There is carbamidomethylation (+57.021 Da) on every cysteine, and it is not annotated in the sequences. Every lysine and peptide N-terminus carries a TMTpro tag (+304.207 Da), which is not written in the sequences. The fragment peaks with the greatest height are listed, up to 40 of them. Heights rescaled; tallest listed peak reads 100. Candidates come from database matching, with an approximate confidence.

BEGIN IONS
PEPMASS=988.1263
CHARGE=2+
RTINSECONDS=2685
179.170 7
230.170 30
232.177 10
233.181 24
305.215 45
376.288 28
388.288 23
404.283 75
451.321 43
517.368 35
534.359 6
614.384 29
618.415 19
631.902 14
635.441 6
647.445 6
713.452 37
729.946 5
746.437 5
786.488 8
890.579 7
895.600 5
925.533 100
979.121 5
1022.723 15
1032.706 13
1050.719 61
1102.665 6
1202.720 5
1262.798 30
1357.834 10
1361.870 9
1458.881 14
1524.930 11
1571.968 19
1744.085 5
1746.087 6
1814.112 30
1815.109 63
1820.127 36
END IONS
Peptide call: VITKPDVYK, probability 0.99
Modifications: only the fixed ones; Elemental formula: C74[13C]21H158N14[15N]6O23; Theoretical neutral mass: 1974.2335 Da; Backbone bonds with an ion: 7 of 8; Order not shown by the fragments: P5-D6
Peak identities: 305.215 -> whole tag, 376.288 -> a1, 404.283 -> b1, 451.321 -> y1, 517.368 -> b2, 534.359 -> internal TK, 614.384 -> y2, 618.415 -> b3, 631.902 -> b6(2+), 647.445 -> internal ITK, 713.452 -> y3, 729.946 -> y7(2+), 746.437 -> internal TKPD, 786.488 -> y8(2+), 925.533 -> y5, 979.121 -> precursor-18(2+), 1022.723 -> a4, 1032.706 -> b4-18, 1050.719 -> b4, 1262.798 -> b6, 1357.834 -> y6, 1361.870 -> b7, 1458.881 -> y7, 1524.930 -> b8, 1571.968 -> y8

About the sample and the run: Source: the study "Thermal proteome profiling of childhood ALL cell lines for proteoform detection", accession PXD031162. Organism: Homo sapiens. Sample details: material: cells; health: childhood B cell precursor acute lymphoblastic leukemia; extract: soluble protein after heat treatment; fraction: 55. The proteins underwent trypsin digestion. Instrument: Q Exactive HF (fragmentation by HCD).